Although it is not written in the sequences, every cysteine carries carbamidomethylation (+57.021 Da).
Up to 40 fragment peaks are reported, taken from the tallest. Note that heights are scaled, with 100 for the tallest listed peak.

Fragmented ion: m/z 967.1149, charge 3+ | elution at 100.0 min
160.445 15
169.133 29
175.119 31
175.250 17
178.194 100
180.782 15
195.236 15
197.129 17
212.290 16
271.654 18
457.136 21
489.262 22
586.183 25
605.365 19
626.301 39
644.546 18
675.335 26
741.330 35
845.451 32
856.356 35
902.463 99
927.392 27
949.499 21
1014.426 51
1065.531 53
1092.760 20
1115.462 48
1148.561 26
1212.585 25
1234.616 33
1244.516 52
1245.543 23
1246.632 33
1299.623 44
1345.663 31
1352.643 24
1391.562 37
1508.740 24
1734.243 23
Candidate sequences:
  VPPTPLPTNDVDVYFETSADDNEHAR | fairly confident, 90%
Modified residues: none
Elemental formula: C126H187N33O46
Calculated mass: 2898.3308 Da
Explained intensity: 30%
Bond coverage: 10 of 25
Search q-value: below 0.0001
Precursor neutral mass: 2898.323 Da
Stretches of unproven order: V1-P2, P3-L6, P7-D12, V13-F15, E16-T17, N22-A25
Assignments: a2 at 169.133 | y1 at 175.119 | b2 at 197.129 | b6 at 605.365 | y5 at 626.301 | y6 at 741.330 | y7 at 856.356 | y8 at 927.392 | y9 at 1014.426 | y11 at 1244.516 | b12 at 1246.632

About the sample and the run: In terms of species, the sample is from Homo sapiens. The sample: material: retinal pigment epithelium, organelle-enriched fraction; clinical group: no AMD (Minnesota Grading System stage 1). The protease used was trypsin. Acquisition was done on Orbitrap Fusion Lumos.